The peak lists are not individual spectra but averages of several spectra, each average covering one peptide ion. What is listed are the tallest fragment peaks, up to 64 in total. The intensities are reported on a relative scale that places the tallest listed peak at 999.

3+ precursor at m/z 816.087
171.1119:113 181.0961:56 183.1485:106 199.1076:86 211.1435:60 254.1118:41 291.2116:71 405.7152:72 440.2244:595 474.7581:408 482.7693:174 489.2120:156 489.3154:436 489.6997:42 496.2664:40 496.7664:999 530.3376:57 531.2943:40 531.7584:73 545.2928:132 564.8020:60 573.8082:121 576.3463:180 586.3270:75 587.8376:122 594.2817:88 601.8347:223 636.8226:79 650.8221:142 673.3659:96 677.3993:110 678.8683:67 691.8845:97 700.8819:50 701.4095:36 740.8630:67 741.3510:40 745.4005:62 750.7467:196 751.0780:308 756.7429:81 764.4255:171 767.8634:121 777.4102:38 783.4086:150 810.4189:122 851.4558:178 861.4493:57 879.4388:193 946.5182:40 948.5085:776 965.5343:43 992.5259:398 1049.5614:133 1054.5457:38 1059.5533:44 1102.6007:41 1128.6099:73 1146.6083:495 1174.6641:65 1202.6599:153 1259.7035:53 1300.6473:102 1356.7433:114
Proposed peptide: [+144.1021]-ALEQSHS[+79.9663]LPLPTPSSTSPTK[+144.1021] - 0.98
Calculated mass: 2445.2396 Da
Matched intensity: 78%
Residues whose order the peaks leave open: A1-Q4, P18-T19
Annotated peaks: 171.1119 is PT-CO internal | 181.0961 is PT-H2O internal | 183.1485 is LP-CO internal | 199.1076 is PT internal | 211.1435 is LP internal | 291.2116 is y1 | 405.7152 is b6++ | 440.2244 is b7-H3PO4++ | 474.7581 is y8++ | 489.2120 is b7++ | 489.3154 is y3 | 496.7664 is b8-H3PO4++ | 545.2928 is b9-H3PO4++ | 564.8020 is y10-H2O++ | 573.8082 is y10++ | 576.3463 is y4 | 586.3270 is b4 | 594.2817 is b9++ | 601.8347 is b10-H3PO4++ | 650.8221 is b10++ | 673.3659 is b5 | 677.3993 is y5 | 678.8683 is y12++ | 700.8819 is b12-H3PO4++ | 740.8630 is b12-H2O++ | 741.3510 is b12-NH3++ | 764.4255 is y6 | 810.4189 is b6 | 851.4558 is y7 | 879.4388 is b7-H3PO4 | 948.5085 is y8 | 992.5259 is b8-H3PO4 | 1049.5614 is y9 | 1128.6099 is y10-H2O | 1146.6083 is y10 | 1202.6599 is b10-H3PO4 | 1259.7035 is y11 | 1300.6473 is b10 | 1356.7433 is y12

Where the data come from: Origin (species): Mus musculus. Fragmentation was carried out by HCD.